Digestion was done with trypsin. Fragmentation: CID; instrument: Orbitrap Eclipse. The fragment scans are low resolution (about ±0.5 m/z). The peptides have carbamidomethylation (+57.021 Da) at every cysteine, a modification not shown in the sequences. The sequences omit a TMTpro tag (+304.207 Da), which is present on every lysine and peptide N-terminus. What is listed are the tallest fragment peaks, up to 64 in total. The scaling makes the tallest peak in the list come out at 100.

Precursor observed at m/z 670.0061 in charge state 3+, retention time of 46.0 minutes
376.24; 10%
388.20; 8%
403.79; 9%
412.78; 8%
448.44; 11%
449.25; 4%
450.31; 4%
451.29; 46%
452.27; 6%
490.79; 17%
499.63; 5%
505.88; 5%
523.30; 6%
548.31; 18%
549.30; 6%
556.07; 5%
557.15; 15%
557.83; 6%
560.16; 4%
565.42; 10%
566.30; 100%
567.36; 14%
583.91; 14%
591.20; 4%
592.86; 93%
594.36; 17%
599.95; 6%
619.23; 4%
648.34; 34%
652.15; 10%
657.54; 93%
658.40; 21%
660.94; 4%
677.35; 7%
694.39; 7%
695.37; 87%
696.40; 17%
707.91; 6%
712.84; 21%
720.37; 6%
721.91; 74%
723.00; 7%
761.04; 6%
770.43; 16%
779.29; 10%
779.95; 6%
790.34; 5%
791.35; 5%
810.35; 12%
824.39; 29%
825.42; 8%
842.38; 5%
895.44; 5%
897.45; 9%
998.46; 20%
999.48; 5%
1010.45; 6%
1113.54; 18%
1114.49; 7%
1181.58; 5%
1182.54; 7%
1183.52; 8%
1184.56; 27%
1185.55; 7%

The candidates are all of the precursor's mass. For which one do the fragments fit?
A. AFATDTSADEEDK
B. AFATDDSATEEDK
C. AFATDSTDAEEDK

Candidate C.

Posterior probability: 99%
Annotation: y1 = 451.29 | y2 = 566.30 | y4 = 824.39 | y4²⁺ = 412.78 | y5 = 895.44 | y5²⁺ = 448.44 | y6 = 1010.45 | y6²⁺ = 505.88 | y8²⁺ = 599.95 | y10²⁺ = 707.91 | b1 = 376.24 | b2 = 523.30 | b3 = 594.36 | b5 = 810.35 | b6 = 897.45 | b7 = 998.46 | b8 = 1113.54 | b8²⁺ = 557.15 | b9 = 1184.56 | b9²⁺ = 592.86 | b11²⁺ = 721.91 | b12²⁺ = 779.29 | b7-H2O²⁺ = 490.79 | b9-H2O²⁺ = 583.91 | b11-H2O²⁺ = 712.84 | b12-H2O²⁺ = 770.43 | y2-H2O or b8-H2O²⁺ = 548.31 | b10-H2O²⁺ or y9-H2O²⁺ = 648.34 | y9²⁺ or b10²⁺ = 657.54 | y3 or b4 = 695.37 | y1 M+1 = 452.27 | y2 M+1 = 567.36 | y4 M+1 = 825.42 | b7 M+1 = 999.48 | b8 M+1 = 1114.49 | b9 M+1 = 1185.55